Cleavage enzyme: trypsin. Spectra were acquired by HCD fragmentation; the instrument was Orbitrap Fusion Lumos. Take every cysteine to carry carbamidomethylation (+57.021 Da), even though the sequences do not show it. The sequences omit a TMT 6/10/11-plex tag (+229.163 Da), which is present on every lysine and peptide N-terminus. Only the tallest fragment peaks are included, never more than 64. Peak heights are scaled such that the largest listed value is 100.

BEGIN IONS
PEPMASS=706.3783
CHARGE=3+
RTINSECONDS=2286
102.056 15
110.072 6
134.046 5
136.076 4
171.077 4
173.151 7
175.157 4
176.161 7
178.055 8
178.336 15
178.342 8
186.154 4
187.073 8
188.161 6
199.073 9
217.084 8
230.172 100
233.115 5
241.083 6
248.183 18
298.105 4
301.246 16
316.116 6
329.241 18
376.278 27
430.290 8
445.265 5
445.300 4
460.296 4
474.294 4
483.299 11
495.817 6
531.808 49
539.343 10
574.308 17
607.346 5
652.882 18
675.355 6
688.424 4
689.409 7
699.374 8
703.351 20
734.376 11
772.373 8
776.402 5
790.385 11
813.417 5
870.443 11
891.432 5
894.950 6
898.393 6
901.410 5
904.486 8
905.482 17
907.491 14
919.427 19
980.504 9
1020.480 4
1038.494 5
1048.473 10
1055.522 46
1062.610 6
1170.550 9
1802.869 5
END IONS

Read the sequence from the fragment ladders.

A neutral mass of 2116.113 Da follows from the precursor at m/z 706.3783 with charge 3+.

With water plus a proton (19.018) as the starting point, the y ladder from the C-terminus reads:
y1 376.278: +357.260 = K(+229.16)
y2 539.343: +163.065 = Y
y3 699.374: +160.031 = C(+57.02)
y4 813.417: +114.043 = N
y5 870.443: +57.026 = G
y7 1055.522: +185.079 = tentatively A + N, or G + Q, order unknown
y8 1170.550: +115.028 = a mass that would fit D
Subtracting the last y ion from MH+: 946.57 = an open gap

The b ladder begins at 1.007 (a proton) and is read from the N-terminus:
b1 329.241: +328.234 = V with the terminal +229.16
b2 430.290: +101.049 = T
b? 1062.610: +632.320 = an open gap

From b 430.290, y 1170.550 and the neutral mass: 517.29 = tentatively C(+57.02) + K(+229.16), order unknown

What the steps support is VT[517.29 Da][115.028 Da][185.079 Da]GNCYK; they leave the rest open.

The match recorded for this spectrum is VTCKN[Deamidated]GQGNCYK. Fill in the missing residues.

517.29 = C[Carbamidomethyl]K[TMT6plex] (calculated 517.289)
115.028 = N[Deamidated] (calculated 115.027)
185.079 = GQ (calculated 185.080)
The whole peptide comes to 2116.101 Da, against 2116.113 measured.

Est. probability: 0.90
Peak identities: 376.278 [y1], 539.343 [y2], 699.374 [y3], 813.417 [y4], 870.443 [y5], 1055.522 [y7], 1170.550 [y8], 894.950 [y11^2], 329.241 [b1], 430.290 [b2], 474.294 [b4^2], 1062.610 [b5], 531.808 [b5^2], 1038.494 [y7-NH3], 301.246 [a1], 734.376 [internal-TCKN[Deamidated]], 136.076 [Imm-Y], 230.172 [whole tag]